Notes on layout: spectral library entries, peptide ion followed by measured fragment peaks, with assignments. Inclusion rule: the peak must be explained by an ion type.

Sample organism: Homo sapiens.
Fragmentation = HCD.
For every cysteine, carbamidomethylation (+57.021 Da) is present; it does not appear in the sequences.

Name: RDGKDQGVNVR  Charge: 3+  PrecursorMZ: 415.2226
112.088 0.02 "immonium R-NH3"
175.120 0.23 "y1"
186.125 0.05 "internal GK"
214.120 0.03 "internal VN"
255.110 0.03 "b2-NH3"
271.143 0.03 "internal GVN"
272.137 0.12 "b2"
274.188 0.09 "y2"
277.638 0.29 "b5-H2O++"
286.644 0.25 "b5++"
329.157 0.20 "b3"
342.160 0.03 "b6-NH3++"
350.675 0.06 "b6++"
370.672 0.04 "b7-NH3++"
371.206 0.05 "y3-NH3"
388.232 0.55 "y3"
409.219 0.10 "precursor-H2O+++"
409.547 0.41 "precursor-NH3+++"
440.224 0.04 "b4-NH3"
457.253 0.23 "b4"
477.229 0.04 "b9-NH3++"
485.740 0.04 "b9++"
486.765 0.04 "y9++"
487.302 0.24 "y4"
544.323 1.00 "y5"
572.279 0.22 "b5"
655.353 0.20 "y6-NH3"
672.380 0.27 "y6"
770.393 0.09 "y7-NH3"
787.409 0.05 "y7"
Certainty: 0.99

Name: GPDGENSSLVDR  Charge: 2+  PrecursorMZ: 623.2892
127.087 0.61 "a2"
155.082 0.40 "b2"
158.093 0.06 "y1-NH3"
175.119 0.86 "y1"
185.091 0.04 "internal PD-CO"
187.071 0.05 "internal GE"
201.123 0.06 "internal SL"
213.087 0.44 "internal PD"
252.097 0.20 "b3-H2O"
270.109 0.69 "b3"
273.118 0.08 "y2-NH3"
290.146 0.29 "y2"
327.129 0.07 "b4"
389.215 0.29 "y3"
399.152 0.12 "internal PDGE"
438.163 0.17 "b5-H2O"
456.171 0.05 "b5"
502.299 0.31 "y4"
589.331 0.57 "y5"
594.776 0.18 "y11++"
614.287 0.04 "precursor-H2O++"
614.780 0.06 "precursor-NH3++"
658.356 0.06 "y6-H2O"
676.364 0.91 "y6"
773.383 0.18 "y7-NH3"
790.407 1.00 "y7"
919.446 0.38 "y8"
958.463 0.07 "y9-H2O"
976.471 0.93 "y9"
1074.480 0.07 "y10-NH3"
1091.499 0.64 "y10"
Certainty: 0.99

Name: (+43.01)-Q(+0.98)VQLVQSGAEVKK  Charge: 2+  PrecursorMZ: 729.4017
101.071 0.14 "immonium Q"
102.055 0.11 "immonium E"
129.102 0.39 "y1-H2O"
130.086 0.04 "y1-NH3"
145.061 0.15 "a1"
147.113 0.16 "y1"
173.056 1.00 "b1"
201.123 0.10 "internal EV-CO"
211.108 0.04 "internal EV-H2O"
214.154 0.05 "internal QL-CO"
228.135 0.40 "internal VQ"
228.170 0.04 "internal VK"
229.117 0.03 "internal EV"
242.150 0.08 "internal QL"
272.124 0.36 "b2"
275.208 0.12 "y2"
341.218 0.15 "internal VQL"
345.139 0.09 "internal SGAE"
357.176 0.09 "internal GAEV"
374.275 0.09 "y3"
383.156 0.03 "b3-NH3"
400.181 0.38 "b3"
496.246 0.03 "b4-NH3"
503.321 0.03 "y4"
513.266 0.20 "b4"
585.332 0.04 "y11-NH3++"
631.381 0.08 "y6"
718.407 0.24 "y7"
828.449 0.08 "y8-H2O"
829.441 0.25 "y8-NH3"
846.467 0.18 "y8"
945.537 0.40 "y9"
1058.624 0.25 "y10"
1169.646 0.04 "y11-NH3"
Certainty: 0.99